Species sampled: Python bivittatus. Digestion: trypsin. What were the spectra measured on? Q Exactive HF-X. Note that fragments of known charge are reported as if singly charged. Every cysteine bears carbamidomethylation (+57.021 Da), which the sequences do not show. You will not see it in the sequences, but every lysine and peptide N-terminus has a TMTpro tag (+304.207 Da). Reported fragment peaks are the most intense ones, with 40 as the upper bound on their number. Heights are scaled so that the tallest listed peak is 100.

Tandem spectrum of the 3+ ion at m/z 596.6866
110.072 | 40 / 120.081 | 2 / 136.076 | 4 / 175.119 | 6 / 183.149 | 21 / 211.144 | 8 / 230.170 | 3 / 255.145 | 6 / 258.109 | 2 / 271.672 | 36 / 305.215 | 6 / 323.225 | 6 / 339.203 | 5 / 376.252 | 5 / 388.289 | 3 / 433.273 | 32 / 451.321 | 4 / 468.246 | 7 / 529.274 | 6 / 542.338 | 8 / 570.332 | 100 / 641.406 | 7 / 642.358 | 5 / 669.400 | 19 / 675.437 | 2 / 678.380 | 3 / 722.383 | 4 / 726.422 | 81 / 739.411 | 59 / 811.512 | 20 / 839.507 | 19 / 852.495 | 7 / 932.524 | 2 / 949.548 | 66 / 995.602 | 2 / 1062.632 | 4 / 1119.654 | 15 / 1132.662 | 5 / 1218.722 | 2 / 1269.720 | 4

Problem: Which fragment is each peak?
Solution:
175.119,y1 +R
529.274,y4 +QEP
642.358,y5 +L
739.411,y6 +P
852.495,y7 +L
949.548,y8 +P
1062.632,y9 +L
1119.654,y10 +G
1218.722,y11 +V
376.252,b1 +A
433.273,b2 +G
570.332,b3 +H
669.400,b4 +V
726.422,b5 +G
839.507,b6 +L
255.145,y2-NH3
722.383,y6-NH3
932.524,y8-NH3
542.338,a3
641.406,a4
811.512,a6
183.149,int. LP-CO
211.144,int. LP
258.109,int. QE
339.203,int. PLQ
468.246,int. PLQE
678.380,int. PLPLQE
110.072,immonium H
305.215,cleaved tag

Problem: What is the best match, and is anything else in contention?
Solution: AGHVGLPLPLQEPR - 0.99